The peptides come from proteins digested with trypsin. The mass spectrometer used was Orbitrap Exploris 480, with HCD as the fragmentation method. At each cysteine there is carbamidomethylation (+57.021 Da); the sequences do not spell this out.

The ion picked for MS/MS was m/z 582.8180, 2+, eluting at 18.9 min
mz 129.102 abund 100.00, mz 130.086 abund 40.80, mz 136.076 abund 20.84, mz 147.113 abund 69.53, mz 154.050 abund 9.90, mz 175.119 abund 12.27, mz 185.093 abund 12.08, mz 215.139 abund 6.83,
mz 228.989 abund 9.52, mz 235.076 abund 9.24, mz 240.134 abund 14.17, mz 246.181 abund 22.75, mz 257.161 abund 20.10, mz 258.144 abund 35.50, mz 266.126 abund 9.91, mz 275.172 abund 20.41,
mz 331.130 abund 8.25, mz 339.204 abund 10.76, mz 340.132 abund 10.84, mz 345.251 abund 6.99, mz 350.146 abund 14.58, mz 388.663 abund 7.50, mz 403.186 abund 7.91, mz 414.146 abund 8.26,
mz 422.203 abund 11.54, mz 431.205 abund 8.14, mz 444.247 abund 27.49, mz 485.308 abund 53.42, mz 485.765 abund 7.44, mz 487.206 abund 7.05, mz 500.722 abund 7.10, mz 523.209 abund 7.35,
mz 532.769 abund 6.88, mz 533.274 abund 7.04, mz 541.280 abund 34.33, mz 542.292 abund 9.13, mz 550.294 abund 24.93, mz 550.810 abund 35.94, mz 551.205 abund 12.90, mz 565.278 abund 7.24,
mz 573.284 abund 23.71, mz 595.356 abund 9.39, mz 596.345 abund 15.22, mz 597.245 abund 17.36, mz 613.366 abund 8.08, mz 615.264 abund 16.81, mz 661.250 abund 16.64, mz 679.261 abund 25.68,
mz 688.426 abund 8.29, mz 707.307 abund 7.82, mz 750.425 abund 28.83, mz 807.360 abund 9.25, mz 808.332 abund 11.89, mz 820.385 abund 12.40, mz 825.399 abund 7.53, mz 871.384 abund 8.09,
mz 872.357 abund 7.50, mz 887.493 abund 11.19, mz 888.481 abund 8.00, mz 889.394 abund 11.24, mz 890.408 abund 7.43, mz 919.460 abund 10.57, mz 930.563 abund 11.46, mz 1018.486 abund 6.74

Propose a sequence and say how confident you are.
{"SM[Oxidation]NKETIVVK": "almost certain"}

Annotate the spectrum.
129.102 is y1-H2O | 130.086 is y1-NH3 | 147.113 is y1 | 235.076 is b2 | 246.181 is y2 | 345.251 is y3 | 688.426 is y6 | 707.307 is b6 | 820.385 is b7 | 919.460 is b8 | 930.563 is y8